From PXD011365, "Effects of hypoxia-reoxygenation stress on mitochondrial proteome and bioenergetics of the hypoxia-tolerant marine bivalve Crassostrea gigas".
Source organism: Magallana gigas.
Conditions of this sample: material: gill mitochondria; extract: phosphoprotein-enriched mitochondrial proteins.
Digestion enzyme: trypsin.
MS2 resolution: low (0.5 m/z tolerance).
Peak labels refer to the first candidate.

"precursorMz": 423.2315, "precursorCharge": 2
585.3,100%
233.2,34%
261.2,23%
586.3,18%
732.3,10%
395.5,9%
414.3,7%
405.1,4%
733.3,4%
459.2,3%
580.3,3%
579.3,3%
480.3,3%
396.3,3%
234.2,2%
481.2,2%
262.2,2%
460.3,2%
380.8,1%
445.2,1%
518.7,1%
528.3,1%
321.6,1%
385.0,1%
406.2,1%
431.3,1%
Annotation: 585.3 is y5; 233.2 is a2; 261.2 is b2; 586.3 is y5+i; 732.3 is y6; 414.3 is parent-18(2+); 405.1 is b4; 733.3 is y6+i; 406.2 is b4+i
Best match: LFGSFFK - 98%
Modified residues: none | Molecular formula: C44H60N8O9 | Monoisotopic mass: 844.4483 Da | Error: +0.1 ppm | Intensity explained: 84% | Bonds covered: 3 of 6 | Precursor neutral mass: 844.448 Da | Order not fixed by the main ion series: G3-S4, F5-K7